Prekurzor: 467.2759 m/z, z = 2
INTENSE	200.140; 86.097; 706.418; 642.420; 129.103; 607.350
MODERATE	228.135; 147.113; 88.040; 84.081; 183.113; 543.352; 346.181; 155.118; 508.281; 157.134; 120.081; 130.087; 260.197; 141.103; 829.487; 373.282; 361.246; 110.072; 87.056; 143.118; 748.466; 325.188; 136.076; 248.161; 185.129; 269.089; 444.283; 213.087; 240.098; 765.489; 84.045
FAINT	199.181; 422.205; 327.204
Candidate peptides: {"NIVVM(+15.99)LTK": "99%"}
Error: +0.8 ppm
Share of listed intensity explained: 72%
Neutral mass: 932.537 Da
Order not fixed by the main ion series: N1-I2
Peak identities:
- y1+, 147.113
- y2+, 248.161
- y3+, 361.246
- y4+, 508.281
- y5+, 607.350
- y6+, 706.418
- b2+, 228.135
- b3+, 327.204
- y1-H2O+, 129.103
- y1-NH3+, 130.087
- y4-CH4SO+, 444.283
- y5-CH4SO+, 543.352
- y6-CH4SO+, 642.420
- a1+, 87.056
- a2+, 200.140
- int. VVM(+15.99), 346.181
- K-NH3 immonium, 84.081
- L/I immonium, 86.097

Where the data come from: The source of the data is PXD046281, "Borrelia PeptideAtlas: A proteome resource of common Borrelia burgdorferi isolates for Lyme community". The analysed material came from Borreliella burgdorferi. Conditions of this sample: run type: fraction series; strain: B31-5A4; extract: total proteome, high pH reversed-phase fractionation; fraction: fraction 13.